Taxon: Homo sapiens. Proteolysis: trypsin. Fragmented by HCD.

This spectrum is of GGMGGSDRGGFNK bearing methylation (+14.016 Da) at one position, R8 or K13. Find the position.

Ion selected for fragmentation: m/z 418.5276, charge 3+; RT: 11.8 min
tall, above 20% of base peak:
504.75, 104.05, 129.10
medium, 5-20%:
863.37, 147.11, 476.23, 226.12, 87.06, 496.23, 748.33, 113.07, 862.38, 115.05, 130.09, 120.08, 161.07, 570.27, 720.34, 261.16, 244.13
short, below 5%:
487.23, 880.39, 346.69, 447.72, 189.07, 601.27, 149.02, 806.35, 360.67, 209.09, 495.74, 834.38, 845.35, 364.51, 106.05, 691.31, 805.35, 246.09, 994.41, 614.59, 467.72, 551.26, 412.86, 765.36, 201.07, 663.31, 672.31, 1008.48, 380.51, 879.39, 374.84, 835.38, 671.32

GGMGGSDR[Methyl]GGFNK, with R8 as the site. Looking at y1 at 147.11 and y2 at 261.16, the match is with R8, not with K13.

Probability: 0.99
Annotated peaks:
ion	m/z
a2	87.06
immonium M	104.05
b2	115.05
immonium F	120.08
y1-H2O	129.10
y1-NH3	130.09
y1	147.11
int GM-CO	161.07
int GM	189.07
y2-NH3	244.13
b3	246.09
y2	261.16
y6 2+	346.69
y11 3+	380.51
y8 2+	447.72
y9-NH3 2+	467.72
y9 2+	476.23
y10-H2O 2+	495.74
y10-NH3 2+	496.23
y10 2+	504.75
y11 2+	570.27
y10	1008.48